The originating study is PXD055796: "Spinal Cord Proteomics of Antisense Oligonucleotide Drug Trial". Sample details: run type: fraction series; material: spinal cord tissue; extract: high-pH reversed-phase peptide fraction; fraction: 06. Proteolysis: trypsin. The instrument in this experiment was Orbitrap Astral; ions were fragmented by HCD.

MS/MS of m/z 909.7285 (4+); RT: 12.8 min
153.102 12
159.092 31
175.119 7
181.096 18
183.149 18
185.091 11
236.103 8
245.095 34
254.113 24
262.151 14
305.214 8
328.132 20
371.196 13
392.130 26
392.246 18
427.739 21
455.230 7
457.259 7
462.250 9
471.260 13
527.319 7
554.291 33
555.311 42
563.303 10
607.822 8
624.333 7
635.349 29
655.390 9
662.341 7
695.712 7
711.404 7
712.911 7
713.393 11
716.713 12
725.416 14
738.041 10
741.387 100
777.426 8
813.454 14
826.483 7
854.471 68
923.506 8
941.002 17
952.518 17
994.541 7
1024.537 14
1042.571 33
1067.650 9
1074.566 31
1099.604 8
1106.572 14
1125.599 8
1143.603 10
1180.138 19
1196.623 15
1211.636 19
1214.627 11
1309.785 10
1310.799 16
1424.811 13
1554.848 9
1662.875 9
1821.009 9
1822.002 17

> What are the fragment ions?
175.119: y1 +R
262.151: y2 +S
635.349: y5 +PYI
1067.650: y6 +K(+304.21)
1309.785: y8 +EI
655.390: y8^2
1424.811: y9 +D
712.911: y9^2
777.426: y10^2 +E
1821.009: y13 +PVA
1106.572: y16^2 +PM(+15.99)M(+15.99)
738.041: y16^3
1211.636: y18^2 +PL
392.246: b1 +(+304.21)-S
555.311: b2 +Y
741.387: b3 +W
854.471: b4 +L
1143.603: b7 +STT
1214.627: b8 +A
1074.566: y16-CH4SO^2
923.506: b5-H2O
1024.537: b6-H2O
1125.599: b7-H2O
1196.623: b8-H2O
527.319: a2
713.393: a3
245.095: internal PM(+15.99)
392.130: internal PM(+15.99)M(+15.99)
455.230: internal PLPM(+15.99)
159.092: immonium W
305.214: cleaved tag
1310.799: y8 isotope
1822.002: y13 isotope

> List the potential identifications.
(+304.21)-SYWLSTTAPLPM(+15.99)M(+15.99)PVAEDEIK(+304.21)PYISR (almost certain)

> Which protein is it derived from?
Collagen alpha-2(IV) chain (COL4A2, P08572), residues 1564 to 1589.

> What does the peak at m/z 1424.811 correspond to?
That peak, m/z 1424.811, is y9: the last 9 residues (DEIKPYISR), charge 1+.

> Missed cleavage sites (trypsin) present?
The peptide contains none.